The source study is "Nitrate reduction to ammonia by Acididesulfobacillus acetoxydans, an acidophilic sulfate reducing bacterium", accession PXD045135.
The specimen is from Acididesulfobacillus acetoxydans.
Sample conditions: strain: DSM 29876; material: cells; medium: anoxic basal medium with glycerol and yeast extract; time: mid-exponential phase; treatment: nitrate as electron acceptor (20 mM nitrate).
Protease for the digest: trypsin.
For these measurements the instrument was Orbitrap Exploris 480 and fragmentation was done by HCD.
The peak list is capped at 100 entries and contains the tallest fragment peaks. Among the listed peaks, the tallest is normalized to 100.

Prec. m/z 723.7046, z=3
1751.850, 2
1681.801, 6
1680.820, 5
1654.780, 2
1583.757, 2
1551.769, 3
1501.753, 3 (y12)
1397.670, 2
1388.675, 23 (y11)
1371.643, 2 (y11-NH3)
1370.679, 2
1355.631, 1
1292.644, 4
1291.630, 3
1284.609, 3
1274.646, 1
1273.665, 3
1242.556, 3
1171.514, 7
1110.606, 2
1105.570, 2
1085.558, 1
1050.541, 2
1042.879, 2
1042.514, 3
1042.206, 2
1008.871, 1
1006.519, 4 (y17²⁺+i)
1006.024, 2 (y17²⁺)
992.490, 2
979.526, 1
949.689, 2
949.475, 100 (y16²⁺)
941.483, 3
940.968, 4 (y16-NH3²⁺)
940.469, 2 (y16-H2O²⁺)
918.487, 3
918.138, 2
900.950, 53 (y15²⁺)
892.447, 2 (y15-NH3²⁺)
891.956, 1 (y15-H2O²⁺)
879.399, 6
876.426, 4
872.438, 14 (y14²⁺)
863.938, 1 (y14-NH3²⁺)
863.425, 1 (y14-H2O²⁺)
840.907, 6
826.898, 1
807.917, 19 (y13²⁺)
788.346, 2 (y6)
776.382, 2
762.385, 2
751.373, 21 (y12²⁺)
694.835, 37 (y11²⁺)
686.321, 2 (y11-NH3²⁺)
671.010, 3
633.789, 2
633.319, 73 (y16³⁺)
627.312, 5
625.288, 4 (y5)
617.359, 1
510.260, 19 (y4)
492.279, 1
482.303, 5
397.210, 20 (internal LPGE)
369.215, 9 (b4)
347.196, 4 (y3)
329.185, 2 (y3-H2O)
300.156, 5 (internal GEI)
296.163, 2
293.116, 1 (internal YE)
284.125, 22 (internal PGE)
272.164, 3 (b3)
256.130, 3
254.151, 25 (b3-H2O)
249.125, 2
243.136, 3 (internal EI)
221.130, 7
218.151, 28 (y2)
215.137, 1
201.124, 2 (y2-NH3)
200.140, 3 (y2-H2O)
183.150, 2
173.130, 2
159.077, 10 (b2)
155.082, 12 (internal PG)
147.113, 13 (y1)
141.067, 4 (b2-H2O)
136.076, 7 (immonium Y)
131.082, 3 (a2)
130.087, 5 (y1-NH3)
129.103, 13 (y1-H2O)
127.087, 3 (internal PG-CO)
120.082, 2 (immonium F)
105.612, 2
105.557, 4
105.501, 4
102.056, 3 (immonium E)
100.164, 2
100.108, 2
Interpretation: ASLPGEILPAREFYDYEAK (confidence 0.99)
PTMs: none
Calculated mass: 2168.0790 Da
Mass error: +6.0 ppm
Cleavages seen: 13 of 18
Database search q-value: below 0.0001
Protein match: D-alanine--D-alanine ligase (ddl, A0A8S0VXI6)
Observed mass: 2168.092 Da
Order not fixed by the main ion series: A1-S2, P9-F13